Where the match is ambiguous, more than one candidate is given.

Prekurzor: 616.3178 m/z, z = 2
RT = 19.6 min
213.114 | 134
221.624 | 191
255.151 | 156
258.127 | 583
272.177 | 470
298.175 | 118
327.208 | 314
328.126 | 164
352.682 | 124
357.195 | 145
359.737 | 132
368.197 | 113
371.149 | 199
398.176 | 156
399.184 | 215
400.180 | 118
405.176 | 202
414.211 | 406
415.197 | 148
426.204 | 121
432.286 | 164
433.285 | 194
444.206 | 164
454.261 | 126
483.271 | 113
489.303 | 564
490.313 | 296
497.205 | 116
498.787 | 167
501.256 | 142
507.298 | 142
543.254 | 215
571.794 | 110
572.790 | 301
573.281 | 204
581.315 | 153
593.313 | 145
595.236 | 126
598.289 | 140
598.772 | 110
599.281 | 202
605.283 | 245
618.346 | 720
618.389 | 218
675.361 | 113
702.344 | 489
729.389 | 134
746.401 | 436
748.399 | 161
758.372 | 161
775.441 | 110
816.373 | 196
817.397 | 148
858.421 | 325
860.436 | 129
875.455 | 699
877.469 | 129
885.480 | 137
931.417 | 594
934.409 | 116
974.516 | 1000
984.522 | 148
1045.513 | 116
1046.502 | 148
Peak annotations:
432.29 y4
489.30 y5 +G
618.35 y6 +E
746.40 y7 +Q
875.46 y8 +E
974.52 y9 +V
258.13 b2 +AW
357.20 b3 +V
729.39 y7-NH3
858.42 y8-NH3
571.79 y10-H2O 2+
Sequence: AWVEQEGVSVK
Match probability: 99%
PTMs: none; Molecular formula: C55H86N14O18; Explained intensity: 33%; Organism: Ovis aries; Order not shown by the fragments: A1-W2, V8-K11
Probable second peptide in the scan: WIDNPTVDDR/2 at m/z 615.79, with y3 405.18, b3 415.20, y6 702.34, y8 931.42

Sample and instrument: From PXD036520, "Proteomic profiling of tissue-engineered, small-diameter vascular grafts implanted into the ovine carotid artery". Sampled organism(s): Ovis aries. Protease for the digest: trypsin. Instrument used: timsTOF Pro.